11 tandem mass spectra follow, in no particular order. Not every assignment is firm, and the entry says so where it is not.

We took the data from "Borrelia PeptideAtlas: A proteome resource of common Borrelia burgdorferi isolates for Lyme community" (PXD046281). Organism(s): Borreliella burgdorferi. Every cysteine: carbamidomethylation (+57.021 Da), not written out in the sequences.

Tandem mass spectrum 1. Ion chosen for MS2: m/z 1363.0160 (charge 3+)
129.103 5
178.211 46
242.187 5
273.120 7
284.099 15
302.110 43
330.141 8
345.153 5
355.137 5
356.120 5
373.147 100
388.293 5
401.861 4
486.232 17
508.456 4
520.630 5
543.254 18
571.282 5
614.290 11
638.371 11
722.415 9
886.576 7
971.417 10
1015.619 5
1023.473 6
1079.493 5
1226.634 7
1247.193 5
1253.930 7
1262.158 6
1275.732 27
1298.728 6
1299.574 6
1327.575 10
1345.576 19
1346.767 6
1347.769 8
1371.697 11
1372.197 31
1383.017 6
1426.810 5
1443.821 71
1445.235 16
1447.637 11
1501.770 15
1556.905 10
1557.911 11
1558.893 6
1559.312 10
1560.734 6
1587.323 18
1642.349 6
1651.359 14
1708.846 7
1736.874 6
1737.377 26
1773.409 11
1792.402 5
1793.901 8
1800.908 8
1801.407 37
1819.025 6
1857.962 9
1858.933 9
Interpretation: [Acetyl]-GSN[Deamidated]ALGAGDQGIIFGYACDETKN[Deamidated]FLPAPYELANSILKK (fairly confident)
Molecular formula: C183H280N44O60S | Order taken from the database: G1-N3, I12-F14, G15-Y16, C18-K22, N23-F24, P28-Y29, L31-I35, L36-K38
Fragment annotation:
m/z 129.103: y1-H2O+
m/z 242.187: int LK
m/z 273.120: int ANS
m/z 302.110: b3+
m/z 355.137: b4-H2O+
m/z 356.120: b4-NH3+
m/z 373.147: b4+
m/z 388.293: y3+
m/z 486.232: b5+
m/z 543.254: b6+
m/z 614.290: b7+
m/z 638.371: y11++
m/z 722.415: y13++
m/z 886.576: y8+
m/z 971.417: b11+
m/z 1015.619: y9+
m/z 1226.634: y21++
m/z 1262.158: y22++
m/z 1275.732: y11+
m/z 1346.767: y12+
m/z 1347.769: y12+ isotope
m/z 1372.197: y24++
m/z 1426.810: y13-NH3+
m/z 1443.821: y13+
m/z 1556.905: y14+
m/z 1557.911: y14+ isotope
m/z 1558.893: y14+ 2nd isotope
m/z 1587.323: y28++
m/z 1642.349: y29-H2O++
m/z 1651.359: y29++
m/z 1708.846: y30++
m/z 1737.377: y31++
m/z 1792.402: y33-H2O++
m/z 1801.407: y33++
m/z 1819.025: y16+
m/z 1857.962: y34++

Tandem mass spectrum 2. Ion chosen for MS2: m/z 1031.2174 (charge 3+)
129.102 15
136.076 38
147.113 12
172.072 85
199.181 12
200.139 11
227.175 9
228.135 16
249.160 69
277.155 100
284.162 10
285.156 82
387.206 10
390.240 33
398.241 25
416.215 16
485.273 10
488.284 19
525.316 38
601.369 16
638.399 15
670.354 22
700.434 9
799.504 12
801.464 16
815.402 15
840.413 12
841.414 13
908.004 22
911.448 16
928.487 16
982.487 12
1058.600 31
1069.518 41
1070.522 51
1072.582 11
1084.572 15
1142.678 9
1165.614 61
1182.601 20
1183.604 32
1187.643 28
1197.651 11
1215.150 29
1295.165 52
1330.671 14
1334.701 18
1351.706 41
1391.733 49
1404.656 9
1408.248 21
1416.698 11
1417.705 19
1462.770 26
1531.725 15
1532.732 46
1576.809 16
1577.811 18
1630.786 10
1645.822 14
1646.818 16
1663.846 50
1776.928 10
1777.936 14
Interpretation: YLILCVGETLDERDSGKTLEVVLNQVK (confident)
Molecular formula: C135H227N35O45S | Order taken from the database: Y1-L2, G7-E8, T9-D11, E12-K17, T18-E20, N24-V26
Fragment annotation:
m/z 129.102: y1-H2O+
m/z 136.076: imm Y
m/z 147.113: y1+
m/z 249.160: a2+
m/z 277.155: b2+
m/z 387.206: int ILC
m/z 390.240: b3+
m/z 488.284: y4+
m/z 601.369: y5+
m/z 700.434: y6+
m/z 799.504: y7+
m/z 908.004: y16++
m/z 1072.582: y19++
m/z 1142.678: y10+
m/z 1165.614: y21++
m/z 1215.150: y22++
m/z 1295.165: y23++
m/z 1351.706: y24++
m/z 1408.248: y25++

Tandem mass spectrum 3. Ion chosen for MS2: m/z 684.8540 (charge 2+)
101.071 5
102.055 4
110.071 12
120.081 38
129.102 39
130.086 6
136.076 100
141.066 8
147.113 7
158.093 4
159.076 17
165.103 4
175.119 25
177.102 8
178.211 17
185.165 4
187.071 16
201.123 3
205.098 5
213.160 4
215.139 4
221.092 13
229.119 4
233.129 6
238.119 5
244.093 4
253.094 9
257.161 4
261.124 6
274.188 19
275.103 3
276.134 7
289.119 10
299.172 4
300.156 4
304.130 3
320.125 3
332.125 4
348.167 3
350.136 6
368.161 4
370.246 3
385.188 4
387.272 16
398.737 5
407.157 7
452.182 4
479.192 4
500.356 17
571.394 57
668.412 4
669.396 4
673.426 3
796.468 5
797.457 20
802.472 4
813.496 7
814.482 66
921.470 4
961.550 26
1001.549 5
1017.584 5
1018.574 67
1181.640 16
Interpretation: none found

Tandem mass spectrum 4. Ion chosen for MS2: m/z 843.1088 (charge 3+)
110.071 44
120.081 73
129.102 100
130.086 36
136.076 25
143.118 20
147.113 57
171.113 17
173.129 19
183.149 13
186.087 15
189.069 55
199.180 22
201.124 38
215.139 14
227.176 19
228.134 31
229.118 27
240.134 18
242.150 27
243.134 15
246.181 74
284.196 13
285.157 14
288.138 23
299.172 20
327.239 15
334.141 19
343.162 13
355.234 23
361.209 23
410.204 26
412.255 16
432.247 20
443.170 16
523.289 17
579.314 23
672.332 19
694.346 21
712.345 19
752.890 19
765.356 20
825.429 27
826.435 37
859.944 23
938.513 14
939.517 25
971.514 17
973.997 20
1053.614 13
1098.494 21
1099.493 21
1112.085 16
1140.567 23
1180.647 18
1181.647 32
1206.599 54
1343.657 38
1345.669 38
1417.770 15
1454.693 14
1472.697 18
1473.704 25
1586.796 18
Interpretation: unassigned

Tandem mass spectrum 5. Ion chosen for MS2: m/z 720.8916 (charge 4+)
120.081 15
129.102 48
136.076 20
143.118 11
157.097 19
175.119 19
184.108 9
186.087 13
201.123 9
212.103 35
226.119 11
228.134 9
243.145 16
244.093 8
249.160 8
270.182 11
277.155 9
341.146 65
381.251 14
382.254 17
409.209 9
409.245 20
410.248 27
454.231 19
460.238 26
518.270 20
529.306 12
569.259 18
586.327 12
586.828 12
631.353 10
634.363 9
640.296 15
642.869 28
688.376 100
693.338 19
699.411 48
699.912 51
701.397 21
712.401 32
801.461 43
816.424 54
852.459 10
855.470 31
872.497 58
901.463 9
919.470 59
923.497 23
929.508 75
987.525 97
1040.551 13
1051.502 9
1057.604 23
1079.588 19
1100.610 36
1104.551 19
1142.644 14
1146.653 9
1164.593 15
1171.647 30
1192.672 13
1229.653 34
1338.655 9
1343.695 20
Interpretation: no peptide assigned

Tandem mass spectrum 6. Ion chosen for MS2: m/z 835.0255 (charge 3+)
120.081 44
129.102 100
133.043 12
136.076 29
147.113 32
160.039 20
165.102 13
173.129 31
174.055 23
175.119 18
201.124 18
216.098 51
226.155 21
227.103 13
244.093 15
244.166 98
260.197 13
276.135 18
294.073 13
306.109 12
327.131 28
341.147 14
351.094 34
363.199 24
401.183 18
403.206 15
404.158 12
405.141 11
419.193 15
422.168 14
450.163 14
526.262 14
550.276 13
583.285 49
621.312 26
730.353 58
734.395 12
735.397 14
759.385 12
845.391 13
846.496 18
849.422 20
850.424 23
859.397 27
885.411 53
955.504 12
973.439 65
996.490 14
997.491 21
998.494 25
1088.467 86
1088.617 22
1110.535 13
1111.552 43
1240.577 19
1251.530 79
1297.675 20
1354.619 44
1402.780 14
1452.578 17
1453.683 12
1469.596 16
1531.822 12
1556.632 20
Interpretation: no confident match

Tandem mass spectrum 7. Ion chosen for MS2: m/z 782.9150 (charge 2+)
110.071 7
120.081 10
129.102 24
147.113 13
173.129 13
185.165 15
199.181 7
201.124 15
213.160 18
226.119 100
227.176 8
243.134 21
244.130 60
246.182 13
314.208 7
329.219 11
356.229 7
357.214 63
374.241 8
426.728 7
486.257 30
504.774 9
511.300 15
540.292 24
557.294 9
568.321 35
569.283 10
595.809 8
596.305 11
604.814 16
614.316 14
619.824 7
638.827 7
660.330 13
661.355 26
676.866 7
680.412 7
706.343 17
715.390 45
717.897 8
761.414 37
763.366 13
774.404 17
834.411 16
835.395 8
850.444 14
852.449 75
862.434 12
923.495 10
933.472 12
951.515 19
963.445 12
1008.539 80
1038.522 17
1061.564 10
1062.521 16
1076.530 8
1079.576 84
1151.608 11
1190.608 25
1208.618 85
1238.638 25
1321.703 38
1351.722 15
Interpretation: [Acetyl]-SLLEAGVHFGHQVK picked at isotope +1 (fairly confident)
Molecular formula: C71H110N20O20 | Order taken from the database: none
Fragment annotation:
m/z 110.071: imm H
m/z 120.081: imm F
m/z 129.102: y1-H2O+
m/z 147.113: y1+
m/z 199.181: int LL-CO
m/z 227.176: int LL
m/z 243.134: b2+
m/z 246.182: y2+
m/z 356.229: y3-H2O+
m/z 357.214: y3-NH3+
m/z 374.241: y3+
m/z 426.728: y7++
m/z 504.774: y9++
m/z 511.300: y4+
m/z 540.292: y10++
m/z 568.321: y5+
m/z 596.305: y11-NH3++
m/z 604.814: y11++
m/z 661.355: y12++
m/z 715.390: y6+
m/z 717.897: y13++
m/z 852.449: y7+
m/z 951.515: y8+
m/z 1008.539: y9+
m/z 1079.576: y10+
m/z 1190.608: b11+
m/z 1208.618: y11+
m/z 1321.703: y12+

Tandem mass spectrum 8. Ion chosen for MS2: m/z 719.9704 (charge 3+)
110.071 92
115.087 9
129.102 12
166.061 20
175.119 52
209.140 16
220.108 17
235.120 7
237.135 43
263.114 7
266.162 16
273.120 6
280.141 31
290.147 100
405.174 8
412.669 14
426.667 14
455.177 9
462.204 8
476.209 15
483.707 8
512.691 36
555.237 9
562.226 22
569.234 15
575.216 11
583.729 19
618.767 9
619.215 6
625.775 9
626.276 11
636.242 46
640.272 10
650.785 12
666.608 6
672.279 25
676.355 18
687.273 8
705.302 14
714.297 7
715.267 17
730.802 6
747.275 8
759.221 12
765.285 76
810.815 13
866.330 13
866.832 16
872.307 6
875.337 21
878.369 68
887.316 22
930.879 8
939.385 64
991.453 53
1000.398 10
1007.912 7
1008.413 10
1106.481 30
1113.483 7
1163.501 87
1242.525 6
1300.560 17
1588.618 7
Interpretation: [Acetyl]-VHKECCHGDLLECADDR picked at isotope +2 (confident)
Molecular formula: C85H134N28O32S3 | Order taken from the database: none
Fragment annotation:
m/z 110.071: imm H
m/z 175.119: y1+
m/z 266.162: int HK
m/z 273.120: y2-NH3+
m/z 290.147: y2+
m/z 405.174: y3+
m/z 476.209: y4+
m/z 555.237: int HKEC
m/z 619.215: y5-NH3+
m/z 636.242: y5+
m/z 650.785: y11++
m/z 672.279: y16+++
m/z 730.802: y12++
m/z 747.275: y6-H2O+
m/z 765.285: y6+
m/z 810.815: y13++
m/z 866.330: y14-H2O++
m/z 866.832: y14-H2O++ isotope
m/z 875.337: y14++
m/z 878.369: y7+
m/z 930.879: y15-NH3++
m/z 939.385: y15++
m/z 991.453: y8+
m/z 1007.912: y16++
m/z 1008.413: y16++ isotope
m/z 1106.481: y9+
m/z 1163.501: y10+
m/z 1300.560: y11+

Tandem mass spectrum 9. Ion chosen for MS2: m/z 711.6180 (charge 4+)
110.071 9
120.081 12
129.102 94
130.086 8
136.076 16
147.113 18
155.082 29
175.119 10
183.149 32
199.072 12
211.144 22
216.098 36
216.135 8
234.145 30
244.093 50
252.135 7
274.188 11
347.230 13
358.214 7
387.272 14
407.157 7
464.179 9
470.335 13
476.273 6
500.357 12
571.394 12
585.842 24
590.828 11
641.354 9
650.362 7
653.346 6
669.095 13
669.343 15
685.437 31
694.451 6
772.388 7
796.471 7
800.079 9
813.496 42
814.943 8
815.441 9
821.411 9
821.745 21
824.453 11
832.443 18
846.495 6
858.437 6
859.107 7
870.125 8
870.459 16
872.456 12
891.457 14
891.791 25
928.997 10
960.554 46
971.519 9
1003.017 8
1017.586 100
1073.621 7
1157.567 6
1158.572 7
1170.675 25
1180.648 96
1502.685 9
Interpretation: unknown

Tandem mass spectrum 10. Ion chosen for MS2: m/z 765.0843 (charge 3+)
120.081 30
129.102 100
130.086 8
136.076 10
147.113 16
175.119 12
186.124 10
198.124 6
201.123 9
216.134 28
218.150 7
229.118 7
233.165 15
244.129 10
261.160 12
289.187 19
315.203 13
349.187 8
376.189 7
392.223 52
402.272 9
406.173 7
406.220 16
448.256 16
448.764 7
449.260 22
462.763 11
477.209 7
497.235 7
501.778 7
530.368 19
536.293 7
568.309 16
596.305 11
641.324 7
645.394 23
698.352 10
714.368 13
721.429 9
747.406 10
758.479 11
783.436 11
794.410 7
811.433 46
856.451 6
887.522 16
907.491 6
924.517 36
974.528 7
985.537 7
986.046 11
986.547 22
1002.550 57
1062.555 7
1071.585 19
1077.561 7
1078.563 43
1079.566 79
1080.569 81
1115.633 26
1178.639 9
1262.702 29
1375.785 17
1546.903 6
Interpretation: [Acetyl]-SKVENM[Oxidation]GIIFIDEIDKIAAK picked at isotope +1 (fairly confident)
Molecular formula: C102H170N24O33S | Order taken from the database: S1-I8
Fragment annotation:
m/z 120.081: imm F
m/z 129.102: y1-H2O+
m/z 130.086: y1-NH3+
m/z 147.113: y1+
m/z 201.123: y2-NH3+
m/z 218.150: y2+
m/z 289.187: y3+
m/z 376.189: int FID
m/z 402.272: y4+
m/z 501.778: y9++
m/z 530.368: y5+
m/z 645.394: y6+
m/z 758.479: y7+
m/z 887.522: y8+
m/z 1002.550: y9+
m/z 1115.633: y10+
m/z 1262.702: y11+
m/z 1375.785: y12+

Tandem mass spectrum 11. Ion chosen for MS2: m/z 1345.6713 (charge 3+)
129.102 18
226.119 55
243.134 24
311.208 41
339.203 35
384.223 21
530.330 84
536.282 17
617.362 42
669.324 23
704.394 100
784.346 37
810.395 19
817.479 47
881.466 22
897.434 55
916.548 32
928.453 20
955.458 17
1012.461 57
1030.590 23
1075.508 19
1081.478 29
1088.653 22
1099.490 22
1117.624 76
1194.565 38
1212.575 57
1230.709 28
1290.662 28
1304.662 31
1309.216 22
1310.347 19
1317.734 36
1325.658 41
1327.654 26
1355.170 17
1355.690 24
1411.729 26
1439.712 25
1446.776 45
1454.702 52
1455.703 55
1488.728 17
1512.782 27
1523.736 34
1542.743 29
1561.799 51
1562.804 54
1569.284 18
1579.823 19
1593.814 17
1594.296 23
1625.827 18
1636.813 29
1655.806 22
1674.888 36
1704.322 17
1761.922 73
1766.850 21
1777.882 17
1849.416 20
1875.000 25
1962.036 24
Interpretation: PGALSQDDIDSLLESIN[Deamidated]SSESLSLDESLSNVISSPTGKK picked at isotope +1 (confident)
Molecular formula: C169H281N43O70 | Order taken from the database: P1-A3, S5-D7, S15-E20, P35-K39
Fragment annotation:
m/z 129.102: y1-H2O+
m/z 226.119: b3+
m/z 243.134: int LE
m/z 311.208: a4+
m/z 339.203: b4+
m/z 384.223: int PTGK
m/z 530.330: y5+
m/z 536.282: b6-H2O+
m/z 617.362: y6+
m/z 669.324: b7+
m/z 704.394: y7+
m/z 784.346: b8+
m/z 817.479: y8+
m/z 881.466: y17++
m/z 897.434: b9+
m/z 916.548: y9+
m/z 1012.461: b10+
m/z 1030.590: y10+
m/z 1081.478: b11-H2O+
m/z 1099.490: b11+
m/z 1117.624: y11+
m/z 1194.565: b12-H2O+
m/z 1212.575: b12+
m/z 1230.709: y12+
m/z 1317.734: y13+
m/z 1325.658: b13+
m/z 1355.170: y26++
m/z 1355.690: y26++ isotope
m/z 1446.776: y14+
m/z 1454.702: b14+
m/z 1455.703: b14+ isotope
m/z 1523.736: b15-H2O+
m/z 1561.799: y15+
m/z 1562.804: y15+ isotope
m/z 1569.284: y30++
m/z 1625.827: y31++
m/z 1636.813: b16-H2O+
m/z 1674.888: y16+
m/z 1761.922: y17+
m/z 1875.000: y18+
m/z 1962.036: y19+